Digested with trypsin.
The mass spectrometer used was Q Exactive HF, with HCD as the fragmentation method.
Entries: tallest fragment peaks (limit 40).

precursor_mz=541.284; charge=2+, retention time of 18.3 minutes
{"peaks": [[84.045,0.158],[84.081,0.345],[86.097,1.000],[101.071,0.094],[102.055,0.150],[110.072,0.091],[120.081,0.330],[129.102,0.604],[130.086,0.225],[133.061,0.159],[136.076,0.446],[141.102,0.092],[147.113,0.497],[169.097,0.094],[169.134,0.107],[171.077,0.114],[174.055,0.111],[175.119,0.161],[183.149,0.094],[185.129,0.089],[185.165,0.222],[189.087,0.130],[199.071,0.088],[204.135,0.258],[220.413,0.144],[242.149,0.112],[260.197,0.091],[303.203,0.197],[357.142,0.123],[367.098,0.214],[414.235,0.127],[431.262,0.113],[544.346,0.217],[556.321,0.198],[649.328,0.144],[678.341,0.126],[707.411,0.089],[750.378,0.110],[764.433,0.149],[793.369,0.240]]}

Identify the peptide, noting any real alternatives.
ESTGYIQVGK
Estimated probability: 90%
Close rivals: -

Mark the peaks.
y1 = 147.11, y2 = 204.14, y3 = 303.20, y4 = 431.26, y5 = 544.35, y6 = 707.41, y7 = 764.43, y1-H2O = 129.10, y1-NH3 = 130.09, y4-NH3 = 414.24, b2-H2O = 199.07, b4-H2O = 357.14, a1 = 102.06, a2 = 189.09, int IQ = 242.15, E-H2O immonium = 84.05, K-NH3 immonium = 84.08, L/I immonium = 86.10, Q immonium = 101.07, Y immonium = 136.08

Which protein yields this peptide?
Probable ATP-dependent 6-phosphofructokinase (PF3D7_0915400, Q8I2Z8), residues 472 to 481.

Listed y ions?
y1, y2, y3, y4, y5, y6 and y7.

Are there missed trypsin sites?
No missed cleavages.